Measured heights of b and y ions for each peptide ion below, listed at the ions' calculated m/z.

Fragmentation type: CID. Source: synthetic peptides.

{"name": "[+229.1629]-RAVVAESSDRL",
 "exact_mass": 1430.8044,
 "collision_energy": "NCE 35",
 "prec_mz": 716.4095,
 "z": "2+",
 "msms": [[288.203, 27, "y2"], [289.151, 5, "y5++"], [363.745, 1, "b5++"], [386.271, 14, "b1"], [403.230, 1, "y3"], [428.266, 3, "b6++"], [457.308, 3, "b2"], [471.782, 5, "b7++"], [488.259, 3, "y9++"], [490.262, 3, "y4"], [523.777, 3, "y10++"], [556.377, 6, "b3"], [572.812, 29, "b9++"], [577.294, 39, "y5"], [650.862, 100, "b10++"], [655.445, 9, "b4"], [726.482, 4, "b5"], [777.374, 3, "y7"], [855.525, 35, "b6"], [876.442, 4, "y8"], [942.557, 2, "b7"], [975.511, 5, "y9"], [1029.589, 2, "b8"], [1046.548, 19, "y10"], [1144.616, 57, "b9"]]}

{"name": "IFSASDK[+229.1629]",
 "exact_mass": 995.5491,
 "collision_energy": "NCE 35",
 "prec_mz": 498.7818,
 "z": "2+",
 "msms": [[261.160, 29, "b2"], [348.192, 12, "b3"], [368.706, 10, "y5++"], [376.276, 17, "y1"], [419.229, 7, "b4"], [442.240, 15, "y6++"], [491.303, 24, "y2"], [506.261, 1, "b5"], [578.335, 52, "y3"], [621.288, 7, "b6"], [649.372, 18, "y4"], [736.404, 100, "y5"], [883.472, 1, "y6"]]}

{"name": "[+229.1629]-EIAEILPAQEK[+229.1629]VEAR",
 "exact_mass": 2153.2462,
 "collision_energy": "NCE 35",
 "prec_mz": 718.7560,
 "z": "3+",
 "msms": [[246.156, 24, "y2"], [359.213, 17, "b1"], [375.199, 2, "y3"], [416.266, 14, "y5++"], [472.297, 13, "b2"], [474.267, 3, "y4"], [480.787, 2, "y6++"], [543.334, 10, "b3"], [544.817, 5, "y7++"], [580.335, 1, "y8++"], [628.862, 36, "y9++"], [672.377, 40, "b4"], [685.404, 9, "y10++"], [741.946, 22, "y11++"], [785.461, 41, "b5"], [806.467, 5, "y12++"], [831.525, 4, "y5"], [841.000, 9, "b11++"], [841.986, 30, "y13++"], [890.535, 11, "b12++"], [898.545, 62, "b6"], [955.056, 100, "b13++"], [960.568, 3, "y6"], [990.575, 24, "b14++"], [995.597, 1, "b7"], [1066.635, 1, "b8"], [1088.626, 3, "y7"], [1159.663, 3, "y8"], [1256.716, 24, "y9"], [1323.736, 2, "b10"], [1369.800, 3, "y10"], [1482.884, 1, "y11"]]}

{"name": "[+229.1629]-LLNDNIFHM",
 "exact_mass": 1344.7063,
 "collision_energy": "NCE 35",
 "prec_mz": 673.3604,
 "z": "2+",
 "msms": [[287.117, 29, "y2"], [343.254, 4, "b1"], [434.186, 17, "y3"], [456.338, 8, "b2"], [547.270, 2, "y4"], [570.381, 2, "b3"], [598.835, 53, "b8++"], [661.313, 12, "y5"], [685.408, 25, "b4"], [799.451, 18, "b5"], [890.383, 1, "y7"], [912.535, 49, "b6"], [1003.467, 2, "y8"], [1059.604, 100, "b7"]]}

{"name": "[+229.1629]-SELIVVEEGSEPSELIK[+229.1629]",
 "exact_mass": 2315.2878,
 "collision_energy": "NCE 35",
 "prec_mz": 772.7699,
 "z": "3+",
 "msms": [[376.276, 30, "y1"], [446.245, 1, "b2"], [458.289, 29, "y6++"], [489.360, 20, "y2"], [522.811, 1, "y7++"], [559.329, 4, "b3"], [566.327, 1, "y8++"], [594.837, 3, "y9++"], [602.444, 11, "y3"], [659.359, 3, "y10++"], [672.413, 22, "b4"], [723.880, 1, "y11++"], [731.486, 4, "y4"], [818.518, 3, "y5"], [870.550, 25, "b6"], [915.571, 100, "y6"], [999.592, 10, "b7"], [1000.554, 4, "y16++"], [1044.614, 3, "y7"], [1128.635, 6, "b8"], [1131.646, 2, "y8"], [1185.656, 5, "b9"], [1188.667, 2, "y9"], [1272.688, 2, "b10"], [1401.731, 22, "b11"]]}

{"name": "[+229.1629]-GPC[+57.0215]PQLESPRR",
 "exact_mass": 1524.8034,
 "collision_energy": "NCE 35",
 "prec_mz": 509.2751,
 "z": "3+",
 "msms": [[175.119, 17, "y1"], [214.640, 4, "y3++"], [258.156, 38, "y4++"], [287.192, 8, "b1"], [322.677, 4, "y5++"], [331.220, 2, "y2"], [379.219, 6, "y6++"], [384.244, 2, "b2"], [428.273, 11, "y3"], [443.249, 1, "y7++"], [491.775, 17, "y8++"], [515.305, 9, "y4"], [544.275, 100, "b3"], [571.790, 2, "y9++"], [620.317, 13, "y10++"], [641.328, 2, "b4"], [644.347, 15, "y5"], [676.353, 60, "b10++"], [757.432, 9, "y6"], [769.386, 27, "b5"], [882.471, 4, "b6"], [885.490, 1, "y7"], [982.543, 1, "y8"], [1011.513, 17, "b7"], [1098.545, 2, "b8"]]}

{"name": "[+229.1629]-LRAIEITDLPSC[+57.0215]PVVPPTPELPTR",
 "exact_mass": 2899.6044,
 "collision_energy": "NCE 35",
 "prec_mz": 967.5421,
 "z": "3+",
 "msms": [[373.219, 3, "y3"], [406.763, 3, "b5++"], [486.303, 3, "y4"], [499.355, 2, "b2"], [504.280, 23, "y9++"], [513.829, 3, "b7++"], [553.814, 2, "y10++"], [571.343, 29, "b8++"], [603.348, 2, "y11++"], [615.346, 2, "y5"], [627.885, 8, "b9++"], [651.874, 3, "y12++"], [676.411, 5, "b10++"], [683.477, 2, "b4"], [712.399, 8, "y6"], [719.927, 3, "b11++"], [731.890, 2, "y13++"], [775.406, 2, "y14++"], [799.942, 29, "b12++"], [812.519, 5, "b5"], [813.446, 4, "y7"], [823.932, 10, "y15++"], [848.469, 5, "b13++"], [880.474, 6, "y16++"], [898.003, 27, "b14++"], [910.499, 11, "y8"], [925.603, 12, "b6"], [937.988, 13, "y17++"], [947.537, 97, "b15++"], [988.512, 2, "y18++"], [996.063, 1, "b16++"], [1007.552, 100, "y9"], [1026.651, 3, "b7"], [1045.054, 2, "y19++"], [1095.114, 10, "b18++"], [1106.620, 10, "y10"], [1109.575, 3, "y20++"], [1141.678, 10, "b8"], [1143.640, 1, "b19++"], [1166.117, 2, "y21++"], [1201.635, 2, "y22++"], [1205.689, 3, "y11"], [1208.161, 4, "b20++"], [1254.762, 21, "b9"], [1264.703, 6, "b21++"], [1279.686, 1, "y23++"], [1302.742, 18, "y12"], [1313.230, 1, "b22++"], [1351.815, 2, "b10"], [1363.754, 7, "b23++"], [1438.847, 2, "b11"], [1462.772, 1, "y13"], [1598.877, 3, "b12"], [1646.857, 3, "y15"], [1759.941, 7, "y16"], [1794.999, 2, "b14"], [1894.067, 10, "b15"]]}

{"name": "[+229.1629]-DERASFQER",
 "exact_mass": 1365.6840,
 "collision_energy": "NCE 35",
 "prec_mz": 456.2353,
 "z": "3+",
 "msms": [[175.119, 11, "y1"], [345.197, 13, "b1"], [432.220, 9, "y3"], [447.233, 19, "y7++"], [468.243, 4, "b6++"], [474.240, 9, "b2"], [511.754, 100, "y8++"], [532.272, 13, "b7++"], [579.289, 9, "y4"], [596.793, 33, "b8++"], [666.321, 9, "y5"], [737.358, 11, "y6"]]}

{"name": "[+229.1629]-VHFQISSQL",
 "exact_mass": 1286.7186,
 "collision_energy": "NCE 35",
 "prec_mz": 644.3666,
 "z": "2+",
 "msms": [[371.216, 11, "b4++"], [466.298, 11, "b2"], [471.274, 22, "b6++"], [514.790, 33, "b7++"], [578.819, 67, "b8++"], [613.366, 100, "b3"], [741.424, 11, "b4"], [854.509, 33, "b5"]]}

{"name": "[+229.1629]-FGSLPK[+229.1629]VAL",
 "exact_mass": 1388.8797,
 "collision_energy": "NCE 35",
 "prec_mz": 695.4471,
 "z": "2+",
 "msms": [[377.239, 10, "b1"], [378.763, 1, "y5++"], [434.260, 6, "b2"], [521.292, 16, "b3"], [544.847, 29, "b6++"], [594.381, 73, "b7++"], [629.900, 100, "b8++"], [634.376, 32, "b4"], [659.465, 4, "y4"], [756.518, 49, "y5"], [869.602, 9, "y6"], [956.634, 5, "y7"], [1013.656, 22, "y8"]]}